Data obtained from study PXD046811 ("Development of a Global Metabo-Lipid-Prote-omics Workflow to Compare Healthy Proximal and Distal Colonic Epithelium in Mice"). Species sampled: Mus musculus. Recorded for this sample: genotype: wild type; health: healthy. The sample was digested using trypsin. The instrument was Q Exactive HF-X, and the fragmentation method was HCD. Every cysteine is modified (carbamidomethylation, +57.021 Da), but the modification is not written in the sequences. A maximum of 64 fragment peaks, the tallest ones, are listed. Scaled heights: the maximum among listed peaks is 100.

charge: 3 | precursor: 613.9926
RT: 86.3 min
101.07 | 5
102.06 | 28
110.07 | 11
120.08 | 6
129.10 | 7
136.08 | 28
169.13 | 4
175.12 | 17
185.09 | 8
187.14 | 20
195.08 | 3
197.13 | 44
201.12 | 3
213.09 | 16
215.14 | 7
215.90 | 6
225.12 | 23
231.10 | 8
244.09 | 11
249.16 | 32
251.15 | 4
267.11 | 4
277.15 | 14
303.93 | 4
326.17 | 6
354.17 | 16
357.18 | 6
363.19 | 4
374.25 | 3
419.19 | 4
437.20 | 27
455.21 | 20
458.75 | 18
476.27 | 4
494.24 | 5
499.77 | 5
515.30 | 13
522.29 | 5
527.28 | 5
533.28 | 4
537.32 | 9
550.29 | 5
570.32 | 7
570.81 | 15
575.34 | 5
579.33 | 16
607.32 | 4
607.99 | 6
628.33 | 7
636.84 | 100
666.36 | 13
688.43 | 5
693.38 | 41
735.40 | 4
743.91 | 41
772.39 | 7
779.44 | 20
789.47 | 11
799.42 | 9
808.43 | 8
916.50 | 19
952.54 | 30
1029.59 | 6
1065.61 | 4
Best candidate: [Gln->pyro-Glu]-QLETIDQLHLEYAKR
Match probability: 99%
Modified residues: cyclisation to pyroglutamate on the N-terminus
Elemental formula: C82H130N22O26
Monoisotopic mass: 1838.9527 Da
Error: +1.8 ppm
Bonds covered: 12 of 14
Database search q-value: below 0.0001
Source protein: Alpha-actinin-4 (Actn4, P57780)
Organism: Mus musculus
Observed mass: 1838.956 Da
Marked peaks: y1 +R = 175.12; y3 +AK = 374.25; y4 +Y = 537.32; y5 +E = 666.36; y6 +L = 779.44; y7 +H = 916.50; y7++ = 458.75; y8 +L = 1029.59; y8++ = 515.30; y9++ +Q = 579.33; y10++ +D = 636.84; y11++ +I = 693.38; y12++ +T = 743.91; y13++ +E = 808.43; b2 +[Gln->pyro-Glu]-QL = 225.12; b3 +E = 354.17; b4 +T = 455.21; y9-H2O++ = 570.32; y9-NH3++ = 570.81; y10-NH3++ = 628.33; y13-H2O++ = 799.42; b4-H2O = 437.20; b5-H2O = 550.29; a2 = 197.13; a3 = 326.17; parent-H2O+++ = 607.99; internal TI-CO = 187.14; internal ET-H2O = 213.09; internal TI = 215.14; internal ET = 231.10; internal DQ = 244.09; internal LH = 251.15; internal IDQ = 357.18; internal DQLH = 494.24; imm Q = 101.07; imm E = 102.06; imm H = 110.07; imm Y = 136.08
Further peaks fit a co-eluting peptide: YLYTLVITDK/2 at m/z 614.85, with b2 = 277.15; y3 = 363.19; y4 = 476.27; y5 = 575.34; y6 = 688.43; y7 = 789.47; y8 = 952.54